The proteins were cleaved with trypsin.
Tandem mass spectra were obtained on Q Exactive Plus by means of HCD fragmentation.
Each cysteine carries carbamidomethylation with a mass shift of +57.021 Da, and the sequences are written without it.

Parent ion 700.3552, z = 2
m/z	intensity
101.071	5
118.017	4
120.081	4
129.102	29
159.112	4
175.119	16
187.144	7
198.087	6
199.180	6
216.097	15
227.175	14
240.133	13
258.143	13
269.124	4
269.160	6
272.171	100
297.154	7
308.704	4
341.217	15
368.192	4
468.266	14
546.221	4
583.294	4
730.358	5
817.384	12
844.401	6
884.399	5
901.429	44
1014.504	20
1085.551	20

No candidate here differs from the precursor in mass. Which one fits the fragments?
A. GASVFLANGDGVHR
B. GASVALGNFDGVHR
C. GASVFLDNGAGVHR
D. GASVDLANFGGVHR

The answer is B. b and y ion matches: 5 for A, 9 for B, 4 for C and 4 for D.

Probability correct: 99%
Peak labels:
101.071: a2
120.081: imm. F
175.119: y1
198.087: b3-H2O
216.097: b3
240.133: int ASV-H2O
258.143: int ASV
297.154: b4-H2O
341.217: int VALG
368.192: b5-H2O
468.266: y4
583.294: y5
730.358: y6
844.401: y7
884.399: y8-NH3
901.429: y8
1014.504: y9
1085.551: y10